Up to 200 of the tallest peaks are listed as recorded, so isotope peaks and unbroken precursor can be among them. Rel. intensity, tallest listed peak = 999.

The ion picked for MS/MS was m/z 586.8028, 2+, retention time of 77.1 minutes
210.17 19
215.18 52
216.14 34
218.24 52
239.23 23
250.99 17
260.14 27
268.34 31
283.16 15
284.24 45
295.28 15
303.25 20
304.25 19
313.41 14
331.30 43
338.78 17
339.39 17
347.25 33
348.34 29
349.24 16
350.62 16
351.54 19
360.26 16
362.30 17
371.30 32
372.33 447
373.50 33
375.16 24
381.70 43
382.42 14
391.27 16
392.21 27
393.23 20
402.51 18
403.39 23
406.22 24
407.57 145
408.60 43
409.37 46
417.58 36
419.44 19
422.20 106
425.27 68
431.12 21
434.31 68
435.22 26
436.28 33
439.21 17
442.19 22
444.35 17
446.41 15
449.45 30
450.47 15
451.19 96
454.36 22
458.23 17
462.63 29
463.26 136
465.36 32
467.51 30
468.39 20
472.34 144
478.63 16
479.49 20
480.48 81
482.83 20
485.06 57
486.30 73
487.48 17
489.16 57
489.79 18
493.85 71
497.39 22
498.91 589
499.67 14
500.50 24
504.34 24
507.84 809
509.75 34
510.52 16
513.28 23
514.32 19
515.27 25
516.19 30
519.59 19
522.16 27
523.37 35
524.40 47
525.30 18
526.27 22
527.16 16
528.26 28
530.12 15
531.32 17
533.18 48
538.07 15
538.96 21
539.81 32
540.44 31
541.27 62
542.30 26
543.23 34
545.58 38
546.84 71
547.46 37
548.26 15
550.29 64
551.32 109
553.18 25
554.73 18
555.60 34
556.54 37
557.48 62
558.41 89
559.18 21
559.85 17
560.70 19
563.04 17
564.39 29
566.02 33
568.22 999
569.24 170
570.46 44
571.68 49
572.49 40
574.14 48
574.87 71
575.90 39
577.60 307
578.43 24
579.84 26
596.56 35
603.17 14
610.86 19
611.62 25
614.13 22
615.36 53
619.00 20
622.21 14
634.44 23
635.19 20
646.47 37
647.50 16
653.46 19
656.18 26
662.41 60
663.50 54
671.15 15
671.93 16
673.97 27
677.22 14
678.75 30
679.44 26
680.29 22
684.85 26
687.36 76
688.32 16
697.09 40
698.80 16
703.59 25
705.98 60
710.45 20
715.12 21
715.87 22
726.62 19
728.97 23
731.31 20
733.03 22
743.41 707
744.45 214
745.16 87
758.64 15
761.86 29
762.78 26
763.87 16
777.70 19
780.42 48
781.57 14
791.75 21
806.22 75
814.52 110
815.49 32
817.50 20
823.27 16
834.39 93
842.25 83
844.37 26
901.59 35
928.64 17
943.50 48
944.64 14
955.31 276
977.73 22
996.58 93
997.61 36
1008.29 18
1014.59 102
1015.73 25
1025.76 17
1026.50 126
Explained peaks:
mz,ion
218.24,y2 +AK
331.30,y3 +L
558.41,y5 +NL
687.36,y6 +E
834.39,y7 +F
842.25,b6
955.31,b7 +L
1026.50,b8 +A
577.60,parent-H2O²⁺
688.32,y6 13C
Assignment: (+27.99)-FYFENLLAK [strong]
PTMs: formylation on the N-terminus
Precursor mass error: -0.3 ppm
Observed mass: 1171.591 Da
Order not fixed by the main ion series: F1-Y2, N5-L6

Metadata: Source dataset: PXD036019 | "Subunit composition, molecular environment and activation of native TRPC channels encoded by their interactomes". Species in the dataset: Mus musculus and Rattus norvegicus. Sample details: material: brain plasma membrane-enriched fraction; extract: solubilised in ComplexioLyte CL-91. Digested with trypsin. Fragment masses are of low resolution, good to about 0.5 m/z.